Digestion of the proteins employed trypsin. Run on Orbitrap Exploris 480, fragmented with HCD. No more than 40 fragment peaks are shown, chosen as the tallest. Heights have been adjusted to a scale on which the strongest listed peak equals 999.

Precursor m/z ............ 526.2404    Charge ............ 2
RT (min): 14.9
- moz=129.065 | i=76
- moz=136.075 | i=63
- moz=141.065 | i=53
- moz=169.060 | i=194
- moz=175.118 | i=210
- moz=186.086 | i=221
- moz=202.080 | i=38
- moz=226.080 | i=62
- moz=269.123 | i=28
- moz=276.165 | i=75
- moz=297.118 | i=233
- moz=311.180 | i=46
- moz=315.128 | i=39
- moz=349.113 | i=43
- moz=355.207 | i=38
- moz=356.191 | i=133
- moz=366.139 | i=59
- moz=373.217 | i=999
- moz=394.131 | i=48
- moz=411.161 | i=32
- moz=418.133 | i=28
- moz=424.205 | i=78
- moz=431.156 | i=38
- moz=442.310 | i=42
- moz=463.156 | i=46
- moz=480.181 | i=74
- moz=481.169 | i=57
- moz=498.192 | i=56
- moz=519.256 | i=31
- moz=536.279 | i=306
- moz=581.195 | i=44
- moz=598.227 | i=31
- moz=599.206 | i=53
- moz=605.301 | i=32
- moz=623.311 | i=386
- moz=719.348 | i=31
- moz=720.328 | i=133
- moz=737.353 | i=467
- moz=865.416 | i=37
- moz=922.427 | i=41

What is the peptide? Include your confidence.
EGQNSYPTR (confident, 99%)

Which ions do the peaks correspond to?
175.118 [y1], 276.165 [y2], 373.217 [y3], 536.279 [y4], 623.311 [y5], 737.353 [y6], 865.416 [y7], 922.427 [y8], 315.128 [b3], 355.207 [y3-H2O], 356.191 [y3-NH3], 519.256 [y4-NH3], 605.301 [y5-H2O], 719.348 [y6-H2O], 720.328 [y6-NH3], 424.205 [y7-H2O++], 169.060 [b2-H2O], 297.118 [b3-H2O], 411.161 [b4-H2O], 498.192 [b5-H2O], 186.086 [int GQ], 202.080 [int NS], 136.075 [Y immonium]

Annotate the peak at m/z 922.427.
The ion y8 gives the peak at m/z 922.427; it corresponds to the last 8 residues (GQNSYPTR), charge 1+.

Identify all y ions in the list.
y1, y2, y3, y4, y5, y6, y7 and y8.